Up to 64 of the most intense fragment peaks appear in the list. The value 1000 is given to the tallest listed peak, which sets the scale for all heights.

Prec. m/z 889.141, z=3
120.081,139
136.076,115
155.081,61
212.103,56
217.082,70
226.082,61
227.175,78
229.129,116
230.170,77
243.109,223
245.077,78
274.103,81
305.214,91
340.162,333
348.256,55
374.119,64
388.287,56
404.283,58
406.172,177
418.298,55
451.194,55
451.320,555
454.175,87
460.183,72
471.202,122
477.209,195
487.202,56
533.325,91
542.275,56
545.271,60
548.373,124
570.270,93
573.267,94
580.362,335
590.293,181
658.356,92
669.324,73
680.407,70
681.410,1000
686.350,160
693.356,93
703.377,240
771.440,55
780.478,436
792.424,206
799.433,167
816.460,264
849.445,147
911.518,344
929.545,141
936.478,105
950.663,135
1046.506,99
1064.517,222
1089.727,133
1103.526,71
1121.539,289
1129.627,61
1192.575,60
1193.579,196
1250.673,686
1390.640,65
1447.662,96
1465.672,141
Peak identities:
- 451.32: y1
- 580.36: y2
- 681.41: y3
- 780.48: y4
- 911.52: y5
- 1250.67: y9
- 243.11: b2
- 406.17: b3
- 477.21: b4
- 590.29: b5
- 703.38: b6
- 816.46: b7
- 929.55: b8
- 226.08: b2-NH3
- 460.18: b4-NH3
- 573.27: b5-NH3
- 686.35: b6-NH3
- 799.43: b7-NH3
- 155.08: int. PG
- 212.10: int. PGG
- 217.08: int. DE-CO
- 227.18: int. LL
- 245.08: int. DE
- 340.16: int. PGGQ
- 374.12: int. DEE
- 471.20: int. PGGQM
- 487.20: int. IDEE
- 570.27: int. PGGQMV
- 136.08: imm Y
- 305.21: cleaved tag
Leading candidate: NQYALLLIIDEEPGGQMVTEK[TMTpro]
Conf.: 0.99
PTMs: a TMTpro tag on K21
Formula: C112[13C]7H194N26[15N]2O38S
Calculated monoisotopic mass: 2664.4005 Da
Bond coverage: 13 of 20
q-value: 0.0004
From protein: Inactive dipeptidyl peptidase 10 (Dpp10, Q6Q629)
Position in protein: 559-579
Neutral mass: 2664.401 Da

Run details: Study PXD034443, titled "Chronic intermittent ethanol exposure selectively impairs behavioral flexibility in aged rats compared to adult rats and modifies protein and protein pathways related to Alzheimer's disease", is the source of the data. The material is from Rattus norvegicus. Sample details: material: hippocampus; time: young adult (8 weeks old at start); tmt mix: ethanol gavage and water gavage rats; fraction: 18. The protease used was trypsin. Measured on Q Exactive HF.